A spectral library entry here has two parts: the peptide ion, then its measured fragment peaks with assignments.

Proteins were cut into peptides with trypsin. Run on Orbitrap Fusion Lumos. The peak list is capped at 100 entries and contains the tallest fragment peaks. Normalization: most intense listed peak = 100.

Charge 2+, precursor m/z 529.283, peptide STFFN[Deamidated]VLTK
102.055   9
104.053   3
110.071   15
115.086   4
116.070   29
120.081   100 [immonium F]
129.092   3
129.102   53 [y1-18]
130.065   10
130.086   12 [y1-17]
136.076   27
141.066   3
143.082   23
143.118   5
147.113   26 [y1]
157.098   7
159.077   5
159.092   8
161.092   38 [a2]
169.097   3
169.135   5
171.076   10 [b2-18]
171.113   4
173.129   5
175.119   19
178.305   8
183.113   4
183.150   22
185.092   4
185.129   4
185.165   9 [int(VL-28)]
187.072   5
187.108   4
187.145   5 [int(LT-28)]
189.087   26 [b2]
197.128   4 [int(LT-18)]
199.180   4
200.140   3
201.124   14
203.120   3
207.113   6
211.145   5
213.088   3
213.126   4
213.160   6 [int(VL)]
215.139   7 [int(LT)]
221.129   14 [int(TF-28)]
227.103   4
227.176   4
229.118   7
230.149   7 [y2-18]
231.115   3 [int(TF-18)]
235.109   4 [int(FN[Deamidated]-28)]
240.133   4
248.161   28 [y2]
249.123   4 [int(TF)]
255.134   13
258.146   4
261.125   4
263.105   6 [int(FN[Deamidated])]
267.150   13 [int(FF-28)]
272.174   5
295.144   3 [int(FF)]
308.282   3
318.146   13 [b3-18]
328.189   4 [int(N[Deamidated]VL)]
343.233   4 [y3-18]
361.246   17 [y3]
362.171   10 [int(FN[Deamidated]V)]
368.216   4
401.216   4
410.172   17 [int(FFN[Deamidated])]
413.198   3
434.201   5
460.314   16 [y4]
475.251   4
481.247   10
501.283   5
508.770   4
509.241   8 [int(FFN[Deamidated]V)]
511.276   5
520.289   6
523.255   4
547.285   6
563.294   3
575.341   34 [y5]
598.365   3
601.342   6
622.317   3
640.294   4
713.436   5
717.381   3
722.409   57 [y6]
733.358   4
829.453   7
846.436   11
869.305   5
869.479   57 [y7]
899.501   6
900.491   13
Conf.: 0.99

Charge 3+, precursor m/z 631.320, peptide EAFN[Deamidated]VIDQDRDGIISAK
155.081   27
159.092   6
169.097   6
173.092   48 [a2]
173.128   20
175.119   13
183.076   20 [b2-18]
183.113   9
185.164   9
187.108   19 [int(N[Deamidated]V-28)]
191.117   7
199.180   7
200.139   7 [y2-18]
201.087   28 [b2]
201.123   40 [y2-17]
204.137   5
215.103   10 [int(N[Deamidated]V)]
215.140   7
217.079   5
218.150   27 [y2]
226.118   5
228.134   18
229.118   17 [int(ID)]
233.166   7
235.108   18 [int(FN[Deamidated]-28)]
235.145   6
244.093   6 [int(DQ)]
244.165   7
263.103   39 [int(FN[Deamidated])]
302.151   9
303.207   13
305.182   52 [y3]
322.188   7
330.145   16 [b3-18]
334.138   7 [int(AFN[Deamidated])]
362.170   10 [int(FN[Deamidated]V)]
399.167   23
417.179   8
418.266   17 [y4]
445.173   47 [b4-18]
516.246   8
543.279   6 [y10-17^2]
543.787   5
544.251   7
551.797   28 [y10^2]
588.372   11 [y6]
604.295   8
609.310   58 [y11^2]
654.312   6
657.343   6 [y12-17^2]
659.315   5
665.853   100 [y12^2]
715.388   68 [y13^2]
717.373   6
718.380   12
763.892   5 [y14-18^2]
772.900   66 [y14^2]
800.361   11
801.351   5
808.399   6
829.431   5
837.417   7
837.934   7
846.435   29 [y15^2]
846.936   36 [y15^2 iso1]
859.496   7 [y8]
882.441   9
885.439   8
887.452   10
890.431   8
913.438   26
932.471   6
935.484   23
957.459   6
974.507   5
982.452   8
984.492   5
998.511   6
1000.468   11
1012.505   11
1014.426   6
1026.525   11
1033.523   13
1034.531   14
1061.513   8
1102.592   5 [y10]
1113.553   7
1125.588   10
1127.528   12
1128.548   5
1149.563   8
1184.584   8
1212.627   8
1217.613   15 [y11]
1240.614   9
1274.616   9
1275.590   5
1283.656   6
1388.688   5
1398.672   6
Conf.: 0.99

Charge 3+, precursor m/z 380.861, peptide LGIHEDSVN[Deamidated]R
107.190   2
110.071   100 [immonium H]
112.087   9 [immonium R-17]
115.087   2
116.071   7
116.104   2
120.081   11
129.066   2
129.092   3
129.102   41
129.113   3 [immonium R]
130.065   3
130.086   11
136.076   18
138.066   5
141.066   3
143.118   34 [a2]
147.113   17
157.108   7 [y1-18]
157.133   6
158.093   14 [y1-17]
159.092   7
159.113   5
161.898   2
162.575   2
166.061   12
171.112   6 [b2]
173.128   15
175.119   75 [y1]
183.694   2
185.128   3
187.144   5
193.097   3
201.125   4
221.103   4
223.156   3 [int(IH-28)]
226.119   3
234.121   3
239.114   9 [int(HE-28)]
244.164   3
245.140   5
249.098   8 [int(HE-18)]
251.151   12 [int(IH)]
255.109   3
267.109   20 [int(HE)]
273.120   9 [y2-17]
290.159   20
303.215   8
308.172   18 [int(GIH)]
311.184   3
328.209   11
338.808   10
339.813   11
342.658   4
345.215   7
361.199   43
362.807   15
372.184   4 [y3-17]
374.216   6
383.169   7
389.216   6 [y3]
400.194   33
402.181   4
411.184   5
411.681   7
420.186   4 [y7-18^2]
429.192   69 [y7^2]
437.215   3 [int(GIHE)]
476.247   41 [y4]
483.315   3
487.298   4
496.728   10
513.316   8
514.747   5
552.239   4
573.266   3 [y5-18]
574.252   6 [y5-17]
577.318   5
586.306   4
591.275   44 [y5]
592.007   3
604.299   4
683.268   6
695.403   3
702.305   13 [y6-18]
720.317   72 [y6]
857.376   20 [y7]
1150.166   3
Conf.: 0.99